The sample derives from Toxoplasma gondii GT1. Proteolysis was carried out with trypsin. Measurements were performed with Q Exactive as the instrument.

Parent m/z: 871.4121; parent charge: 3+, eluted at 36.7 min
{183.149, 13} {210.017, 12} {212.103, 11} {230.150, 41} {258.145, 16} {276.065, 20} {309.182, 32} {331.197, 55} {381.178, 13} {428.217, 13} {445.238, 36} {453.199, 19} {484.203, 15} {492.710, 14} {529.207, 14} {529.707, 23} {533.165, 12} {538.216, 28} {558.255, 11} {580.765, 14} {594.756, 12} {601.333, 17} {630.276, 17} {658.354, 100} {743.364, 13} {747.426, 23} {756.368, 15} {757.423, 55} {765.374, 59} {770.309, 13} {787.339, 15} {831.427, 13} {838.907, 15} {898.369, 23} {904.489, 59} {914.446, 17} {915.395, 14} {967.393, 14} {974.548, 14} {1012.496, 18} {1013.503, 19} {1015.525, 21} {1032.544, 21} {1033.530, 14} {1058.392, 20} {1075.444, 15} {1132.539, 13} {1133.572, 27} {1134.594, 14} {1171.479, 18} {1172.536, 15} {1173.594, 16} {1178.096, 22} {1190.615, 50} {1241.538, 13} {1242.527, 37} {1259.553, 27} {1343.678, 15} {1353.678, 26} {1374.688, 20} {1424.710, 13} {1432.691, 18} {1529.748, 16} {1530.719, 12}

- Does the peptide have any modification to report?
  Yes. Modification(s): carbamidomethylation on C9.

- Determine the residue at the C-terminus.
  Lysine, K.

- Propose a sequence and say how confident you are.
  1. QGSFHTEQC[Carbamidomethyl]LAYGTQFVGGVNPSK: confident, 99%

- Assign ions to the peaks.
  * 212.103 = int. NP
* 331.197 = y3
* 428.217 = y4-NH3
* 445.238 = y4
* 529.207 = b9-H2O(2+)
* 529.707 = b9-NH3(2+)
* 538.216 = b9(2+)
* 594.756 = b10(2+)
* 601.333 = y6
* 630.276 = b11(2+)
* 658.354 = y7
* 757.423 = y8
* 770.309 = b7-NH3
* 787.339 = b7
* 898.369 = b8-NH3
* 904.489 = y9
* 915.395 = b8
* 1015.525 = y10-NH3
* 1032.544 = y10
* 1058.392 = b9-NH3
* 1075.444 = b9
* 1171.479 = b10-NH3
* 1173.594 = y12-NH3
* 1190.615 = y12
* 1241.538 = b11-H2O
* 1242.527 = b11-NH3
* 1259.553 = b11
* 1353.678 = y13
* 1424.710 = y14

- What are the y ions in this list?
  y3, y4, y6, y7, y8, y9, y10, y12, y13 and y14.